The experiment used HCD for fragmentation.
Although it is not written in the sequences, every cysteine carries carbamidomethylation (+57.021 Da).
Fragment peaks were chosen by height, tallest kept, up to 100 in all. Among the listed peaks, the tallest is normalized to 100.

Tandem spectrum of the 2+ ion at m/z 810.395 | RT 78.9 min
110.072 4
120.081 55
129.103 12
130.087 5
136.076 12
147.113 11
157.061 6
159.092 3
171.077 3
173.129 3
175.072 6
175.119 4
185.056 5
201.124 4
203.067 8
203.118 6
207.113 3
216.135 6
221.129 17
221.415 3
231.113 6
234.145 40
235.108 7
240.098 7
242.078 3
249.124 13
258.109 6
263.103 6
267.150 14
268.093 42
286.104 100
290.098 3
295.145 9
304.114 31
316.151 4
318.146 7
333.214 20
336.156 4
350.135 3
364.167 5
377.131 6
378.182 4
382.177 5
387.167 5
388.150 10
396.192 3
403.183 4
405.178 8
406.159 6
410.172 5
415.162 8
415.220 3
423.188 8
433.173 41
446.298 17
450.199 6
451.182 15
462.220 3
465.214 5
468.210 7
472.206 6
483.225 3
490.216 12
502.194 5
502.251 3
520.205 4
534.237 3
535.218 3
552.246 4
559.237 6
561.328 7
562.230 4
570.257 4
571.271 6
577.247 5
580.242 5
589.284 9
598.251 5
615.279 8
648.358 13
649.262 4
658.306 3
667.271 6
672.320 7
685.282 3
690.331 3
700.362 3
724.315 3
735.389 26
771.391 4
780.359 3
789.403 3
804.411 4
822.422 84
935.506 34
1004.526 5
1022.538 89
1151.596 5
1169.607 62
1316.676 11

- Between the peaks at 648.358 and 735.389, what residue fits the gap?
  The peaks are 87.031 apart, matching serine (S) with residue mass 87.032.

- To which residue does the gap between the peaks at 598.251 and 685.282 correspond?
  The interval measures 87.031 and matches serine (S), residue mass 87.032.

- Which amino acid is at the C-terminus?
  Lysine, i.e. K.

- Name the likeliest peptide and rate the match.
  {"N(deam)STFFSISSSDLVSK": 0.99}

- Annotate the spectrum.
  {"120.081": "F immonium", "129.103": "y1-H2O", "130.087": "y1-NH3", "147.113": "y1", "173.129": "int. SI-CO", "175.072": "a2", "185.056": "b2-H2O", "201.124": "int. SI", "203.067": "b2", "207.113": "int. FS-CO", "216.135": "y2-H2O", "221.129": "int. TF-CO", "231.113": "int. TF-H2O", "234.145": "y2", "235.108": "int. FS", "249.124": "int. TF", "267.150": "int. FF-CO", "286.104": "b3-H2O", "290.098": "int. SSD", "295.145": "int. FF", "304.114": "b3", "316.151": "int. SDL", "318.146": "int. STF-H2O", "333.214": "y3", "336.156": "int. STF", "364.167": "int. FFS-H2O", "377.131": "int. SSSD", "378.182": "int. TFF-H2O", "382.177": "int. FFS", "396.192": "int. TFF", "403.183": "int. SSDL", "415.220": "int. SDLV", "423.188": "a4", "433.173": "b4-H2O", "446.298": "y4", "451.182": "b4", "483.225": "int. STFF", "561.328": "y5", "570.257": "a5", "580.242": "b5-H2O", "598.251": "b5", "648.358": "y6", "667.271": "b6-H2O", "685.282": "b6", "700.362": "y13-H2O(2+)", "735.389": "y7", "780.359": "b7-H2O", "804.411": "y8-H2O", "822.422": "y8", "935.506": "y9", "1004.526": "y10-H2O", "1022.538": "y10", "1151.596": "y11-H2O", "1169.607": "y11", "1316.676": "y12"}